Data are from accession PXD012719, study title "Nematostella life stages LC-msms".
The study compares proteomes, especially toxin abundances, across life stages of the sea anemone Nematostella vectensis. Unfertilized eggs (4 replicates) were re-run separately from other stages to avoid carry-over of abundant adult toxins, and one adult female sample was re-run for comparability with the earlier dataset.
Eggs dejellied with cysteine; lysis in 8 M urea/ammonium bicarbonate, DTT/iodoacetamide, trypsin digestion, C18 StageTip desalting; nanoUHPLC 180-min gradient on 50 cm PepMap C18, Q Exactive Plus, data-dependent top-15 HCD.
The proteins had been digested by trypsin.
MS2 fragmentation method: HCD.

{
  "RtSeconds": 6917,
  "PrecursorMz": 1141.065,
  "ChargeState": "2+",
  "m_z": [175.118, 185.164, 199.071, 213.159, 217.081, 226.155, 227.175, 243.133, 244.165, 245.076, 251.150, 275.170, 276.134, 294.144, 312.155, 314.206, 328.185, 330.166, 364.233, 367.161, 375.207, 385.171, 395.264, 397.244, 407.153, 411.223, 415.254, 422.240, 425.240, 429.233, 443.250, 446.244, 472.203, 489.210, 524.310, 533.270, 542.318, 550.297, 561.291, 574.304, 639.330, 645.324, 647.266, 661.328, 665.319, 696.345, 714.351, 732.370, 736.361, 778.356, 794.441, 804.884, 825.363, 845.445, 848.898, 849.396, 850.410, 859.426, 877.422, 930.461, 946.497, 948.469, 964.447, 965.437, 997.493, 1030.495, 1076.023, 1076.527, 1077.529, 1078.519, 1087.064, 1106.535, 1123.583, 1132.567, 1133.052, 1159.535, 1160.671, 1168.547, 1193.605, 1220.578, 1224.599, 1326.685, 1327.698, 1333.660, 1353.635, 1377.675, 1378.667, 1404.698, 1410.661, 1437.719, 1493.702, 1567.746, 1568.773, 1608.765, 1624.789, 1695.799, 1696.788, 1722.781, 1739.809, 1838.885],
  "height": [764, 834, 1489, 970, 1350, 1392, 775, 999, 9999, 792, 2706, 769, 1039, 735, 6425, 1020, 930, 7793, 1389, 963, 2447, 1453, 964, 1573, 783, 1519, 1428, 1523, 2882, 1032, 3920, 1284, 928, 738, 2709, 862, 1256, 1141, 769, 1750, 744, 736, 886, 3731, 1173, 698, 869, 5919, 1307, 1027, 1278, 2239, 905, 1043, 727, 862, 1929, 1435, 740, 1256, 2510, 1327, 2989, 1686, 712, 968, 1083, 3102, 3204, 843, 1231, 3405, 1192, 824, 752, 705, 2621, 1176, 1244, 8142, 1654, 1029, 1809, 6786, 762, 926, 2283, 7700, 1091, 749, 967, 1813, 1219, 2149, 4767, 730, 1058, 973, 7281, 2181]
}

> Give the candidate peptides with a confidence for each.
ESILVDGYALNC[+57.0215]TIASQAMPK 99%

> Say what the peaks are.
185.164 [internal LV-CO] | 199.071 [b2-H2O] | 213.159 [internal LV] | 217.081 [b2] | 226.155 [y2-H2O] | 227.175 [internal IL] | 244.165 [y2] | 312.155 [b3-H2O] | 314.206 [internal SIL] | 328.185 [internal LVD] | 330.166 [b3] | 375.207 [y3] | 407.153 [internal DGYA] | 415.254 [a4] | 425.240 [b4-H2O] | 443.250 [b4] | 446.244 [y4] | 489.210 [internal LNC[+57.0215]T] | 524.310 [b5-H2O] | 542.318 [b5] | 574.304 [y5] | 639.330 [b6-H2O] | 661.328 [y6] | 732.370 [y7] | 859.426 [b8-H2O] | 877.422 [b8] | 930.461 [b9-H2O] | 946.497 [y9] | 948.469 [b9] | 1106.535 [y10] | 1220.578 [y11] | 1333.660 [y12] | 1404.698 [y13] | 1567.746 [y14] | 1624.789 [y15] | 1722.781 [y16-NH3] | 1739.809 [y16] | 1838.885 [y17]

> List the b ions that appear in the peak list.
b2, b3, b4, b5, b8 and b9.

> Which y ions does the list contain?
y2, y3, y4, y5, y6, y7, y9, y10, y11, y12, y13, y14, y15, y16 and y17.

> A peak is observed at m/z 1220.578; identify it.
m/z 1220.578 is y11: the last 11 residues (NCTIASQAMPK), charge 1+.